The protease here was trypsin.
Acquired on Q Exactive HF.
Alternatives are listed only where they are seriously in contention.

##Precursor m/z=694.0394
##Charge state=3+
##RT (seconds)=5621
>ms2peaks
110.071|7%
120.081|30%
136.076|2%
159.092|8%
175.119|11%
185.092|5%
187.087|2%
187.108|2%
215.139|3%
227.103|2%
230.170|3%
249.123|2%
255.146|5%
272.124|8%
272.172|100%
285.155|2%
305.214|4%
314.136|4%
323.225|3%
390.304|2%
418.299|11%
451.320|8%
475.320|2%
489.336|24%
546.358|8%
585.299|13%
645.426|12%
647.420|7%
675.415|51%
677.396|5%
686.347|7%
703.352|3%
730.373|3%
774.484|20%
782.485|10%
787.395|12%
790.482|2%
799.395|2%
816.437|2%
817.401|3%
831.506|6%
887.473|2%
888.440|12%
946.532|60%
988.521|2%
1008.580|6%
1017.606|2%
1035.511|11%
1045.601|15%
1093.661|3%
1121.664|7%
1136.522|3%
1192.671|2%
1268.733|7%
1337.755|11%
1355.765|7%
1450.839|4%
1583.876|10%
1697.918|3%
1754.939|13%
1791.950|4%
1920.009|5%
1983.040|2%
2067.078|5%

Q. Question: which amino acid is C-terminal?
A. It is arginine (R).

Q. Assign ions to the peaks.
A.
y1 +R 175.119
y2 +P 272.172
y5 +PTD 585.299
y6 +T 686.347
y7 +T 787.395
y8 +T 888.440
y9 +F 1035.511
y13(2+) 703.352
b1 +(tmtpro)-L 418.299
b2 +A 489.336
b3 +W 675.415
b4 +V 774.484
b5 +G 831.506
b6 +D 946.532
b7 +V 1045.601
b8 +F 1192.671
y2-NH3 255.146
a1 390.304
a3 647.420
a7 1017.606
int. FT 249.123
int. VGD 272.124
int. PTD 314.136
Imm-F 120.081
Imm-W 159.092
whole tag 305.214

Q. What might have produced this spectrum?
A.
- (tmtpro)-LAWVGDVFTTTPTDPR (confidence 99%)

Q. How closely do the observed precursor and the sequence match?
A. Expected m/z 694.0393; deviation +0.1 ppm.

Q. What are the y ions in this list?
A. y1, y2, y5, y6, y7, y8, y9 and y13.

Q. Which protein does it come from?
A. Protein PRRC2A (Prrc2a, Q6MG48), residues 790 to 805 (other genes whose proteins hold it: 1).